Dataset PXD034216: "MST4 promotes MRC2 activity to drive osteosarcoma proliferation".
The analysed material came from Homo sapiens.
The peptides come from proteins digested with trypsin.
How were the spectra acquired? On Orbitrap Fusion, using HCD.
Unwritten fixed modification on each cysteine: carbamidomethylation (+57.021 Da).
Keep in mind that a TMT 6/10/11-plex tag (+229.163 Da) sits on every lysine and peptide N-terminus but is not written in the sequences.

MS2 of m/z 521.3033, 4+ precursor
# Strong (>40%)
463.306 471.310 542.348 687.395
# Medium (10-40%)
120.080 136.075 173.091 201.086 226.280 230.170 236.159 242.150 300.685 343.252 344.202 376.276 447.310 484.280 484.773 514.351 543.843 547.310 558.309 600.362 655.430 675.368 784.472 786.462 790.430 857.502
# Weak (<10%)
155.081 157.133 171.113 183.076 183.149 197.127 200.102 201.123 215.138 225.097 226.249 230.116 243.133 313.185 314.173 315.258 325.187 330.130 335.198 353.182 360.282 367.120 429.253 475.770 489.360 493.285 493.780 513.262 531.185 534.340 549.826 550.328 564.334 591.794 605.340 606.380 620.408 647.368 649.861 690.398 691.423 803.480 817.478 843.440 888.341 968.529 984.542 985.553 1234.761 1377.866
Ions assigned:
376.28 y1
463.31 y2
600.36 y3
300.69 y3^2
687.40 y4
344.20 y4^2
786.46 y5
857.50 y6
429.25 y6^2
985.55 y7
493.29 y7^2
549.83 y8^2
649.86 y10^2
343.25 b1
471.31 b2
542.35 b3
655.43 b4
784.47 b5
984.54 b7
335.20 y4-H2O^2
968.53 y7-NH3
484.28 y7-H2O^2
484.77 y7-NH3^2
605.34 y9-H2O^2
315.26 a1
514.35 a3
171.11 int AV
173.09 int EA-CO
183.08 int EA-H2O
200.10 int QA
201.09 int EA
215.14 int LE-CO
225.10 int SH
242.15 int LQ
243.13 int LE
313.19 int QAL
330.13 int EAE
230.17 tag ion
550.33 y8^2 iso1
Ranking:
  IQALEAELQAVSHSK (99%)
Formula: C86[13C]8H158N22[15N]2O28; Calculated monoisotopic mass: 2081.1886 Da; Precursor mass error: -2.2 ppm; Intensity explained: 68%; Bonds covered: 13 of 14; Source protein: Golgin subfamily A member 3 (GOLGA3, Q08378); Location: 1044-1058; Taxon: Homo sapiens; Observed mass: 2081.184 Da; Order not shown by the fragments: A6-E7